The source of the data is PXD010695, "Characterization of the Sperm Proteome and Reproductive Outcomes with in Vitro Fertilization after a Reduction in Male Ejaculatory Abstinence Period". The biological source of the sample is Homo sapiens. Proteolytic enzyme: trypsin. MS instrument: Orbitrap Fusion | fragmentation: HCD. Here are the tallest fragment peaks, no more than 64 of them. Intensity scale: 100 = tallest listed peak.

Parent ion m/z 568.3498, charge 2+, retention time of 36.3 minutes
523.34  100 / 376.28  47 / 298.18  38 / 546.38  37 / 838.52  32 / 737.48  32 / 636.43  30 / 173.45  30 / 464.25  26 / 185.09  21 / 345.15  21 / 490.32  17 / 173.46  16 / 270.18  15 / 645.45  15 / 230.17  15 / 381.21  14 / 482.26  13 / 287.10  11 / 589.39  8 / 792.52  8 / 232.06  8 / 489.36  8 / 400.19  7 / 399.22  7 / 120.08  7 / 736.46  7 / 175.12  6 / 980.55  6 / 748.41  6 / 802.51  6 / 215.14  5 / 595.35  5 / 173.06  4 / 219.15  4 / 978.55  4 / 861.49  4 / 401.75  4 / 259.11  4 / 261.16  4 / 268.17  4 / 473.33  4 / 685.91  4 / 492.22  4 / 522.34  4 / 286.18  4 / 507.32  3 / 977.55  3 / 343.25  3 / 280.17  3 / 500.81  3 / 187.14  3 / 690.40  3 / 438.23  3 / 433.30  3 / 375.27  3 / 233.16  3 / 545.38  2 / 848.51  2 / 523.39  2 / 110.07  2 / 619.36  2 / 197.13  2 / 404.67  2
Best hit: (+42.01)-AALTTLFK(+229.16)
Confidence in the match: firm, 99%
Elemental formula: C51[13C]4H91N10[15N]O14 | Monoisotopic mass: 1134.6852 Da | Error: -0.1 ppm | Bonds covered: 6 of 7 | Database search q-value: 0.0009 | Protein: Cytosolic non-specific dipeptidase (CNDP2, Q96KP4) | Position in protein: 2-9 | Organism: Homo sapiens | Observed mass: 1134.685 Da
Peak annotations: 120.08 immonium F | 185.09 b2 | 187.14 internal-LT-CO | 197.13 internal-LT-H2O | 215.14 internal-LT | 230.17 whole tag | 233.16 internal-LF-CO | 261.16 internal-LF | 268.17 internal-ALT-H2O | 270.18 a3 | 280.17 b3-H2O | 286.18 internal-ALT | 298.18 b3 | 376.28 y1 | 381.21 b4-H2O | 399.22 b4 | 482.26 b5-H2O | 523.34 y2 | 595.35 b6-H2O | 636.43 y3 | 737.48 y4 | 838.52 y5